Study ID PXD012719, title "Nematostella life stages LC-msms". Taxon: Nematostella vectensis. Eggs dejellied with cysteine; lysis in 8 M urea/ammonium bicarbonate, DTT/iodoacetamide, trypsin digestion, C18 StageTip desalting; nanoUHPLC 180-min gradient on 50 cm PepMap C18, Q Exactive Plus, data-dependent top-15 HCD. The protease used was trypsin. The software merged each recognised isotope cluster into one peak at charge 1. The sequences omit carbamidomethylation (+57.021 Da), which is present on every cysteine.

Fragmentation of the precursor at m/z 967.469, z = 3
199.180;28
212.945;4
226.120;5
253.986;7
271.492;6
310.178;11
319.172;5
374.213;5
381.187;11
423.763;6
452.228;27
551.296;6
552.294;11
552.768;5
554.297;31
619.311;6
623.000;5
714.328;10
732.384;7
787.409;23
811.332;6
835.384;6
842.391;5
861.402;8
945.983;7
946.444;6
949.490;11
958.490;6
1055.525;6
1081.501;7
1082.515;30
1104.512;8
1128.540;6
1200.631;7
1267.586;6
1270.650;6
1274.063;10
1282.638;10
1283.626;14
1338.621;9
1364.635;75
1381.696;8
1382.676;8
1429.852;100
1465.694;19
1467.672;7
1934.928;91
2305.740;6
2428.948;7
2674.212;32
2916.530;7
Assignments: 199.180 = a2; 310.178 = y2; 551.296 = b9^2+; 552.768 = y8^2+; 554.297 = y4; 714.328 = y5; 732.384 = b6; 861.402 = y6; 1104.512 = y8; 1267.586 = y9; 1364.635 = y10; 1465.694 = y11; 2674.212 = y21
Suggested sequence: LIKDDFLQQNGYTPYDKFCPFYK
Confidence in the match: very high
Modified residues: only the fixed ones
Elemental formula: C137H194N30O38S
Monoisotopic mass: 2899.3891 Da
Share of listed intensity explained: 33%
Bonds covered: 11 of 22
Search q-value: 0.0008
Protein match: H(+)-transporting two-sector ATPase (NEMVEDRAFT_v1g246966, A7SRN1)
Organism: Nematostella vectensis
Measured neutral mass: 2899.385 Da
Order not fixed by the main ion series: K3-F6, L7-Q9, N10-Y12, D16-K17, P20-F21, Y22-K23